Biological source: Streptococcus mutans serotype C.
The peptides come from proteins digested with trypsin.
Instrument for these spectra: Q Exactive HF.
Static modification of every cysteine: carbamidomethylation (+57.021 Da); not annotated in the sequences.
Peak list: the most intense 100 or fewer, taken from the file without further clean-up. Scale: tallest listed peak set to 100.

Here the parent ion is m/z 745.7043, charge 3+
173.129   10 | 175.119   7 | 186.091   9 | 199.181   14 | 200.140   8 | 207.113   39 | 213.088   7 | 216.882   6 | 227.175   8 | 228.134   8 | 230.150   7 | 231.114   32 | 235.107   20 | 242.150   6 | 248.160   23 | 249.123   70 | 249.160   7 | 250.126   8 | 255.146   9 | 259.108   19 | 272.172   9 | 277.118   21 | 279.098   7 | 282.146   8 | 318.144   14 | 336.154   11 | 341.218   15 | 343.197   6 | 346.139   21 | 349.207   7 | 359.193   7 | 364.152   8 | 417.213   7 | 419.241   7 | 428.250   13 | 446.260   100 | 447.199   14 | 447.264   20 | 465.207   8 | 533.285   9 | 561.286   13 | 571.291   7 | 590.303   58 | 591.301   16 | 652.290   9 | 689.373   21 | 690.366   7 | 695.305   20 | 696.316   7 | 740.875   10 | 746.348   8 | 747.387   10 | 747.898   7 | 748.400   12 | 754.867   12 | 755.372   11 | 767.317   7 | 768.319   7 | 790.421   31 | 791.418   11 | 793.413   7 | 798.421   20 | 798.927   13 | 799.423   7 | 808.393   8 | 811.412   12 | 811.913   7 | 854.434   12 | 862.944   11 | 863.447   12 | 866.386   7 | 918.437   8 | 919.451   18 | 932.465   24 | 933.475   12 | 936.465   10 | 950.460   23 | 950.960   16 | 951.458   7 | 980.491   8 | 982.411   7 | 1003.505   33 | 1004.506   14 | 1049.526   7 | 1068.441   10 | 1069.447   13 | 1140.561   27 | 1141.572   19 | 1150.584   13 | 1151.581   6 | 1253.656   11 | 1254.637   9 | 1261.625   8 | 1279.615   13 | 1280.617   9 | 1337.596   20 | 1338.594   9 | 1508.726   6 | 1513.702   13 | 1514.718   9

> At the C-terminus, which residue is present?
That is lysine (K).

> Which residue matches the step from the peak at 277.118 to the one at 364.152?
The match is serine (S): gap 87.034, residue mass 87.032.

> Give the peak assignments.
  446.260 y4+
  249.123 a2+
  1003.505 y10+
  1140.561 y11+
  932.465 y9+
  248.160 y2+
  277.118 b2+
  346.139 b3-H2O+
  798.421 y15++
  447.264 y4+ M+1
  259.108 b2-H2O+
  1141.572 y11+ M+1
  1004.506 y10+ M+1
  428.250 y4-H2O+
  561.286 y5+
  798.927 y15++ M+1
  863.447 y16++ M+1
  748.400 y14++ M+1
  854.434 y16-NH3++
  933.475 y9+ M+1
  1253.656 y12+
  336.154 a3+
  862.944 y16++
  747.387 y7+
  250.126 a2+ M+1
  364.152 b3+
  230.150 y2-H2O+
  799.423 y15++ M+2
  349.207 y3+
  747.898 y14++
  343.197 internal-TLQ

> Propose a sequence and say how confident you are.
EFSFETLQLHAGQSVDPTTK (prob. 0.99)
Probable co-eluting peptide: YATVKPIRDEDGYIYDYETVGNFPR, charge 4, m/z 746.11; its peaks: y1+ 175.119, b2+ 235.107, y2+ 272.172, y3+ 419.241, y4+ 533.285, y5+ 590.303, y6+ 689.373, y7+ 790.421, b13+ 1508.726